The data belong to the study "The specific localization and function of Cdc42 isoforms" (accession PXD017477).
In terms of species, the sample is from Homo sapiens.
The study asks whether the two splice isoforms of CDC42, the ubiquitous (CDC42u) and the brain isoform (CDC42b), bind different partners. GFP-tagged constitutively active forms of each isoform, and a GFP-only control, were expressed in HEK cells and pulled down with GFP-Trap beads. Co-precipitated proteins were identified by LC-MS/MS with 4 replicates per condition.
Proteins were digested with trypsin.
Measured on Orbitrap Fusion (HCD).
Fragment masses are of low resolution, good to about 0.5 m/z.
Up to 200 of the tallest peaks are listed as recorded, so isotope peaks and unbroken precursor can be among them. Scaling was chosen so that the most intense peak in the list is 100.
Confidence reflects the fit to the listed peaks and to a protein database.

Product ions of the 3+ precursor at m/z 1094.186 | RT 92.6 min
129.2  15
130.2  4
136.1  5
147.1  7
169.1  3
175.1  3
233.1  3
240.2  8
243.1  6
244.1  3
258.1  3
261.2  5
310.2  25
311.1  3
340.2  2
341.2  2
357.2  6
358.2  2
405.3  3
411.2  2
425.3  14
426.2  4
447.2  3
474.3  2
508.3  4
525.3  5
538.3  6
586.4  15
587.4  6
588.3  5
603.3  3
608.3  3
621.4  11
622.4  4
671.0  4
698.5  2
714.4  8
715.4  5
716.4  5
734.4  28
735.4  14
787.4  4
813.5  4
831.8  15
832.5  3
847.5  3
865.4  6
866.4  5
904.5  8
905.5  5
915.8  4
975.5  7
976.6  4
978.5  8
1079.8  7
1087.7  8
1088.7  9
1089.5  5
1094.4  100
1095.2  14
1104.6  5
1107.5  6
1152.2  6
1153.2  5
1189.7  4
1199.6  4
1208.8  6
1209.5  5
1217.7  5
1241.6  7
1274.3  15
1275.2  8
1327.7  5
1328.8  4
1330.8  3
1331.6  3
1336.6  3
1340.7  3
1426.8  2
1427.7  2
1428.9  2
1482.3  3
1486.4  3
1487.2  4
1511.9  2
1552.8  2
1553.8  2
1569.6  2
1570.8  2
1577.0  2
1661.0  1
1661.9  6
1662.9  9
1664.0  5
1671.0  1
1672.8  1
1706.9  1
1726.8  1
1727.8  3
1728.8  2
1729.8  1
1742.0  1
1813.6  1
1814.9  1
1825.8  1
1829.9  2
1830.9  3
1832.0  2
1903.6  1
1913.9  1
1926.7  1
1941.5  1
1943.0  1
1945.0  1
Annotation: 734.4 [y6 or b6], 310.2 [y2], 1274.3 [y22^2 or b22^2], 129.2 [y1-H2O], 425.3 [y3], 621.4 [y11^2 or b5], 978.5 [b8], 904.5 [y8], 1087.7 [y19^2], 975.5 [y9], 1241.6 [y11], 147.1 [y1], 538.3 [y4], 865.4 [b7], 1152.2 [y20^2], 1107.5 [b9], 136.1 [imm(Y)], 905.5 [y8 M+1], 1217.7 [b21^2], 1104.6 [y10], 426.2 [y3 M+1], 1199.6 [y21-H2O^2], 976.6 [y9 M+1], 671.0 [y12^2], 405.3 [b3], 1330.8 [y23^2], 1486.4 [b26^2], 258.1 [b2], 847.5 [y7], 1340.7 [y12], 603.3 [b5-H2O], 1552.8 [y14-NH3], 1553.8 [y14-NH3 M+1], 1577.0 [y27^2], 1671.0 [y15], 1825.8 [b15], 1913.9 [y17]
Putative IDs:
1. KEFTDLMIEMEDQTNDVHEAGIPVLDYK [0.99]
Modified residues: none | Chemical formula: C143H222N34O50S2 | Monoisotopic mass: 3279.5315 Da | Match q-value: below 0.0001 | Taxon: Homo sapiens | Order taken from the database: T4-D5, L6-M7, M10-E11, D12-Q13, T14-N15, I22-V24